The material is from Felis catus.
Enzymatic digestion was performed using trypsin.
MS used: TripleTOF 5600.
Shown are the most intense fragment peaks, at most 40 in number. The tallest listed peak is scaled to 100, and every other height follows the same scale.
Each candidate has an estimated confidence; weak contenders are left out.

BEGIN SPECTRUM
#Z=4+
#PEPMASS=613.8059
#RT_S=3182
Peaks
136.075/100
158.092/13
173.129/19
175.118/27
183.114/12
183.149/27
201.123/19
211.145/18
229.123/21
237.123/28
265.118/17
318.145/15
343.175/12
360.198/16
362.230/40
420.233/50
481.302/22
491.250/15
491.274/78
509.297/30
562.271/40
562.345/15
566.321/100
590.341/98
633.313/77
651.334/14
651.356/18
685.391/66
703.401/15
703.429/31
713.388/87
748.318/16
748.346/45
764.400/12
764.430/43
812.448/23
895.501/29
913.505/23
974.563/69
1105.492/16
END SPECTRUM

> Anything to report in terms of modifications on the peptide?
Yes, it bears an iTRAQ 8-plex tag on the N-terminus.

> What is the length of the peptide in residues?
20 residues in total.

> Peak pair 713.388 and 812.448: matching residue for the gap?
The difference is 99.060, which corresponds to valine (V), residue mass 99.068.

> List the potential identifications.
[iTRAQ8plex]-GFGFVTYATVEEVDAAMNAR [0.99]

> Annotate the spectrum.
imm Y 136.075, y1-NH3 158.092, internal-VT-CO 173.129, y1 175.118, internal-VT-H2O 183.114, internal-VT 201.123, internal-TY-CO 237.123, internal-TY 265.118, y3-NH3 343.175, y3 360.198, b1 362.230, a2 481.302, b2 509.297, y5 562.271, b3 566.321, y6 633.313, a4 685.391, b4 713.388, y7 748.346, b5 812.448, b6-H2O 895.501, b6 913.505, y10 1105.492

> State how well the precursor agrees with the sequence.
The theoretical value, m/z 613.8085, yields a relative error of -4.2 ppm.

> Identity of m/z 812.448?
You are looking at b5 at m/z 812.448, which corresponds to the first 5 residues (GFGFV), charge 1+.

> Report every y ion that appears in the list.
y1, y3, y5, y6, y7 and y10.